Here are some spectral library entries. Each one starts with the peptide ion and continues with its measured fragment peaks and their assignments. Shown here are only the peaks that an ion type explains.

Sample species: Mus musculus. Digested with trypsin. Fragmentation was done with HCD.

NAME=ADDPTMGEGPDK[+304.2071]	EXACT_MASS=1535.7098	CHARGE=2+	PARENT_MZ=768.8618
mass/charge      I(rel)         ion
    171.113           9  int. PT-CO
    181.097          14 int. PT-H2O
    185.092           2  int. DP-CO
    187.071           6          b2
    199.108          11     int. PT
    213.087           3     int. DP
    244.093           2    int. GEG
    296.124           8 int. DPT-H2O
    302.098          10          b3
    305.214           4     tag ion
    312.138           6 int. PTM-H2O
    314.134           7    int. DPT
    318.112           4    int. MGE
    330.148           4    int. PTM
    387.169           2   int. PTMG
    399.151           4          b4
    451.320          32          y1
    482.188          11      b5-H2O
    500.199          10          b5
    516.212           7  int. PTMGE
    519.266           4       y7 2+
    566.347           7          y2
    573.233           2 int. PTMGEG
    609.311           6   y9-H2O 2+
    613.228           8      b6-H2O
    618.316          25       y9 2+
    631.239          13          b6
    663.399          48          y3
    670.250           2      b7-H2O
    688.260           8          b7
    702.410           2      y4-H2O
    720.420         100          y4
    759.857           2 precursor-H2O 2+
    799.292           3      b8-H2O
    817.302          12          b8
    831.453           9      y5-H2O
    849.464          19          y5
    874.324           4          b9
    888.475           6      y6-H2O
    906.484          91          y6
   1037.525          24          y7
   1138.573           9          y8
   1235.626           2          y9
Certainty: confident, 99%